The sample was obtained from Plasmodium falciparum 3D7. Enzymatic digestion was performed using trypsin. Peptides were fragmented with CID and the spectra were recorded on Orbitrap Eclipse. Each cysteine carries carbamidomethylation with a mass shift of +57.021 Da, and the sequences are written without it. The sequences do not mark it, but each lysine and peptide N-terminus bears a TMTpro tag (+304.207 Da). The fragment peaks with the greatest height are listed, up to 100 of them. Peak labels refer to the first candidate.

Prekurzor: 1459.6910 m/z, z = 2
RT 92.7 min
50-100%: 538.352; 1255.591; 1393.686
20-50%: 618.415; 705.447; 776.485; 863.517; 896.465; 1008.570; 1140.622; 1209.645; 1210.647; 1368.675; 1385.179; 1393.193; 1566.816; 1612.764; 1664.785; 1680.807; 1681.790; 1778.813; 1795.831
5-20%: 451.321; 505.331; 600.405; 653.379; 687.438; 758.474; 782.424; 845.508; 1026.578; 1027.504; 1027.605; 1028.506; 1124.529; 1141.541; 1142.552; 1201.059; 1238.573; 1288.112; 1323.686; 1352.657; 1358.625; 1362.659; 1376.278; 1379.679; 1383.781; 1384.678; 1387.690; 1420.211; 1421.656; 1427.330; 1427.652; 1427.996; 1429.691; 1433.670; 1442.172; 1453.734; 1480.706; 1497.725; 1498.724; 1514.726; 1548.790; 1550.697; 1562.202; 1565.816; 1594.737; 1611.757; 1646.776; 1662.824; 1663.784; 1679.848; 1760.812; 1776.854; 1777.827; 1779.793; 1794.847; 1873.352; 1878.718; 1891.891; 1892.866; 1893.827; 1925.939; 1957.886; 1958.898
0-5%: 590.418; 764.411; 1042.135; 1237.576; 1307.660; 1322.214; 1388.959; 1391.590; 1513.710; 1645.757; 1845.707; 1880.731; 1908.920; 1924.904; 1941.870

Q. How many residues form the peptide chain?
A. 20 residues long.

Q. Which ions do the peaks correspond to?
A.
- 451.321: y1 +K
- 538.352: y2 +S
- 653.379: y3 +D
- 782.424: y4 +E
- 896.465: y5 +N
- 1027.504: y6 +M
- 1141.541: y7 +N
- 1255.591: y8 +N
- 1368.675: y9 +I
- 1497.725: y10 +E
- 1611.757: y11 +N
- 505.331: b2 +VT
- 618.415: b3 +L
- 705.447: b4 +S
- 776.485: b5 +A
- 863.517: b6 +S
- 1026.578: b7 +Y
- 1140.622: b8 +N
- 1421.656: b10 +S[+79.9663]N
- 1550.697: b11 +E
- 1663.784: b12 +I
- 1777.827: b13 +N
- 1891.891: b14 +N
- 764.411: y4-H2O
- 1124.529: y7-NH3
- 1237.576: y8-H2O
- 1238.573: y8-NH3
- 1594.737: y11-NH3
- 1957.886: y14-H3PO4
- 600.405: b3-H2O
- 687.438: b4-H2O
- 758.474: b5-H2O
- 845.508: b6-H2O
- 1008.570: b7-H2O
- 1209.645: b9-H3PO4
- 1323.686: b10-H3PO4
- 1565.816: b12-H3PO4
- 1646.776: b12-NH3
- 1679.848: b13-H3PO4
- 1760.812: b13-NH3
- 590.418: a3
- 1028.506: y6 iso1
- 1142.552: y7 iso1
- 1210.647: b9-H3PO4 iso1
- 1498.724: y10 iso1
- 1566.816: b12-H3PO4 iso1
- 1612.764: y11 iso1
- 1664.785: b12 iso1

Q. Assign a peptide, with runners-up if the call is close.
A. VTLSASYNS[+79.9663]NEINNMNEDSK
Confidence in the match: 99%

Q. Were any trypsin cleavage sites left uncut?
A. No.

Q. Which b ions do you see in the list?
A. b2, b3, b4, b5, b6, b7, b8, b10, b11, b12, b13 and b14.

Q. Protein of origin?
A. MATH and LRR domain-containing protein PFE0570w (PFE0570w, Q8I3Z1), residues 6853 to 6872.

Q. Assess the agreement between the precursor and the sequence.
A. The calculated m/z is 1459.6904, so the error is +0.4 ppm.